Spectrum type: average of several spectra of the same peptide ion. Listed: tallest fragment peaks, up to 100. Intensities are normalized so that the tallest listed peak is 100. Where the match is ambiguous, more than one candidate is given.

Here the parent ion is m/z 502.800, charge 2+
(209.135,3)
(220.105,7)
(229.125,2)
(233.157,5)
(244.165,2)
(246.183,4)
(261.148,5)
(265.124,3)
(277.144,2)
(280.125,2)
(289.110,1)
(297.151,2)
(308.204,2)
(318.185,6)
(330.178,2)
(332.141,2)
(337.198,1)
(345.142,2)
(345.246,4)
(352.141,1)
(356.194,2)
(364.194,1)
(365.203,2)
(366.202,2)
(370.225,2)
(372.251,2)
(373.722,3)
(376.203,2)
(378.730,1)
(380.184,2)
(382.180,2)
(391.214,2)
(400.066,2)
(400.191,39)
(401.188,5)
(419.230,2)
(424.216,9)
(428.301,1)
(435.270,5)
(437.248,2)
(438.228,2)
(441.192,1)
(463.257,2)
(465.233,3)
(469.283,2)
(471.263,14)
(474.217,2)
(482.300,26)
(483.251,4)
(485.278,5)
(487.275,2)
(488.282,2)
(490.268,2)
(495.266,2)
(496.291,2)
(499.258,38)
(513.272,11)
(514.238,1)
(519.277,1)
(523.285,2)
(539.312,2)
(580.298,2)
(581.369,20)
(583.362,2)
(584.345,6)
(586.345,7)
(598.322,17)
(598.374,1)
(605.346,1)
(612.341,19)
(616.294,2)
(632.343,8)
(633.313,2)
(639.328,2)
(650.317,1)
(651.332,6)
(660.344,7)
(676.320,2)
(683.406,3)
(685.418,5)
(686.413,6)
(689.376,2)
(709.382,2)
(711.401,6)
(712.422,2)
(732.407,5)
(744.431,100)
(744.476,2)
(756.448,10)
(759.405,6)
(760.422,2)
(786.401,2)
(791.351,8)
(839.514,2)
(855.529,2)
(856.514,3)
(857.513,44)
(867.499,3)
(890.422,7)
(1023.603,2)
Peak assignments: y6 at 744.431 | y7 at 857.513 | int. YVH at 400.191 | int. YVHV at 499.258 | y4 at 482.300 | y5 at 581.369 | int. LYVH at 513.272 | b3 at 424.216 | a5 at 632.343 | b5 at 660.344 | b6 at 759.405 | a2 at 233.157 | int. VHVV at 435.270 | int. YVH isotope at 401.188 | y3 at 345.246 | y2 at 246.183 | b4 at 523.285
Best hit: FLYVHVVK [confident]
PTMs: none
Formula: C51H77N11O10
Monoisotopic mass: 1003.5855 Da
Share of listed intensity explained: 55%
Order not fixed by the main ion series: V7-K8

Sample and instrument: In terms of species, the sample is from Zea mays. These are CID spectra.